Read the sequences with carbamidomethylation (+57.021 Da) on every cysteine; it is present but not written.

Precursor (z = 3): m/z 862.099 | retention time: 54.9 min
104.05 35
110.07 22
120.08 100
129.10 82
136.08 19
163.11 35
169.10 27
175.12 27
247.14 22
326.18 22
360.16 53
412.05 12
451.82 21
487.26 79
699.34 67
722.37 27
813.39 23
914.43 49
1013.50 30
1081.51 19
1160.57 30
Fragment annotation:
120.08	immonium F
487.26	y5
699.34	y7
360.16	int(PFD)
914.43	y9
104.05	immonium M
1013.50	y10
1160.57	y11
175.12	y1
169.10	int(PA)
722.37	b6
813.39	y8
326.18	y3-NH3
247.14	int(VF)
1081.51	b9
Peptide call: FFKPAMPFDLMVFVTNPDGSPAR (90%)
Mods: none
Chemical formula: C121H178N28O31S2
Calculated monoisotopic mass: 2583.2654 Da
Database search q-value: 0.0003
Measured neutral mass: 2583.275 Da
Order not fixed by the main ion series: F1-M6, P7-D9, L10-V12, P17-D18, G19-A22

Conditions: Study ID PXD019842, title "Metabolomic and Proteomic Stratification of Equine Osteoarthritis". The analysed material came from Equus caballus. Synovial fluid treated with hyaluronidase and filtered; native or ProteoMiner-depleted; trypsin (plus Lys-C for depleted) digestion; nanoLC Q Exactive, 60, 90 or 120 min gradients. Sample details: material: synovial fluid; extract: native (no depletion). Enzyme used for proteolysis: trypsin. MS used: Q Exactive.